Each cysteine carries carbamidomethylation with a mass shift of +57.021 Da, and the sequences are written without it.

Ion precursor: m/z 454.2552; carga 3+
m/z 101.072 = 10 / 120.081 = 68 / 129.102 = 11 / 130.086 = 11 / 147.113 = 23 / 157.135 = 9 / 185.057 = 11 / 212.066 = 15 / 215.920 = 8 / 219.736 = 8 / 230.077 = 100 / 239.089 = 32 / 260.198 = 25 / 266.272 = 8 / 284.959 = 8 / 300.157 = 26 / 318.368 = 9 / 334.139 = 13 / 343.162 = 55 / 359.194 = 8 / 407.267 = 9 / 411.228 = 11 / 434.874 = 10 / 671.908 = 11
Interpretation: DNLLAQLDAFIK
Assignment confidence: probable
Mods: none; Theoretical neutral mass: 1359.7398 Da; Cleavages seen: 5 of 11; Measured neutral mass: 1359.744 Da; Residues whose order the peaks leave open: D1-N2, L4-A9
Assignments:
101.072 → immonium Q
120.081 → immonium F
129.102 → y1-H2O
130.086 → y1-NH3
147.113 → y1
212.066 → b2-H2O
230.077 → b2
260.198 → y2
300.157 → internal-LDA
334.139 → internal-DAF
343.162 → b3
407.267 → y3

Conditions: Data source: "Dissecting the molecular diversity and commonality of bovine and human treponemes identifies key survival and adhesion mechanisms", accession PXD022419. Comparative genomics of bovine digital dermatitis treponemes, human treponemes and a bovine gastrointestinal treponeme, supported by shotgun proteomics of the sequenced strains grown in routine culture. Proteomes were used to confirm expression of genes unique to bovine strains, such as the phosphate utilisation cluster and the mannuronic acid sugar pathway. Experimental condition: material: cell pellet. Proteolytic enzyme: trypsin. Which instrument? Q Exactive.